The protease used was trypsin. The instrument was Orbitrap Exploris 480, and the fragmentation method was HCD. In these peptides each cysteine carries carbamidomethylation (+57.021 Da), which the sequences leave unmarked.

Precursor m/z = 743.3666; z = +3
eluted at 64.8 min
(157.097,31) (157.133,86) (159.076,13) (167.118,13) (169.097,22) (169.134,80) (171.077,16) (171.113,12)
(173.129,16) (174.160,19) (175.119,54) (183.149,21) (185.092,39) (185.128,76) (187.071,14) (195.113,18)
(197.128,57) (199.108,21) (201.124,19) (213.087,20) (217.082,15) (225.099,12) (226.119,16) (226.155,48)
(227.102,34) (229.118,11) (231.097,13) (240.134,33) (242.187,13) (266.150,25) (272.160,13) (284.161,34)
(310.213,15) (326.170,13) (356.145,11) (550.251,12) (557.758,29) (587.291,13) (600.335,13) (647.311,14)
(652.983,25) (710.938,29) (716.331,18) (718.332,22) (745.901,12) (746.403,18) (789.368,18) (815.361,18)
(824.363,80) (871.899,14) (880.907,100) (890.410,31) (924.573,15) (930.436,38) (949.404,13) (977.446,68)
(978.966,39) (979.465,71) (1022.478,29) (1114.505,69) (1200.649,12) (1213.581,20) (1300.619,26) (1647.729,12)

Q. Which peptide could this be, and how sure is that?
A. ALSPVLSEMSVHSTAMSHTSR [99%]

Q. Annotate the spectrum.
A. y(16)(2+) 880.907, a(2) 157.133, y(15)(2+) 824.363, int. PV-CO 169.134, b(2) 185.128, y(18)(2+) isotope 979.465, y(10) 1114.505, y(9) 977.446, int. PV 197.128, y(1) 175.119, int. SP 185.092, y(18)(2+) 978.966, y(17)(2+) 930.436, int. SPV 284.161, int. SP-CO 157.097, y(8) 890.410, y(19)(2+) 1022.478, y(10)(2+) 557.758, y(12) 1300.619, int. SPV-H2O 266.150, y(18)(3+) 652.983, y(6) 718.332, y(11) 1213.581, int. LS 201.124, y(13)(2+) 716.331, y(7) 789.368, y(15)-H2O(2+) 815.361, int. LS-CO 173.129, int. PVL 310.213, int. SE 217.082, y(16)-H2O(2+) 871.899, b(2)-H2O 167.118, b(3) 272.160, y(5) 587.291, y(15) 1647.729, int. HS 225.099